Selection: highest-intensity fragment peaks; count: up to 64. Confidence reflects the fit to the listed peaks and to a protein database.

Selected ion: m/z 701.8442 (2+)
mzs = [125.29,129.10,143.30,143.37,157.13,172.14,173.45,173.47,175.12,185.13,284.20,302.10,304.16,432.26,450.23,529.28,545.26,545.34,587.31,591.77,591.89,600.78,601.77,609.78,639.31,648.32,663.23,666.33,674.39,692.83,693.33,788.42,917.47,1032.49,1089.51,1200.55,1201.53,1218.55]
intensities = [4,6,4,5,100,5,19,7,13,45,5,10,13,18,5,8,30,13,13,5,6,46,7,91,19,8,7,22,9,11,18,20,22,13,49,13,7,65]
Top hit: AIEGDENEIKER
How sure: confident
Mods: none; Matched intensity: 82%; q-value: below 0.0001; Measured neutral mass: 1401.674 Da; Residues whose order the peaks leave open: none
What each peak is:
157.13 → a2
175.12 → y1
185.13 → b2
304.16 → y2
432.26 → y3
450.23 → y7-H2O^2
545.26 → y9^2
545.34 → y4
600.78 → y10-H2O^2
609.78 → y10^2
666.33 → y11^2
674.39 → y5
692.83 → p-H2O^2
693.33 → p-NH3^2
788.42 → y6
917.47 → y7
1032.49 → y8
1089.51 → y9
1200.55 → y10-H2O
1201.53 → y10-NH3
1218.55 → y10

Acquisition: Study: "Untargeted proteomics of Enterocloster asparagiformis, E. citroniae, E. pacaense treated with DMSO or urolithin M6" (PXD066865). Conditions of this sample: material: cell lysate; treatment: vehicle (DMSO); time: 4 h. Cleaved with trypsin. For these measurements the instrument was Orbitrap Fusion.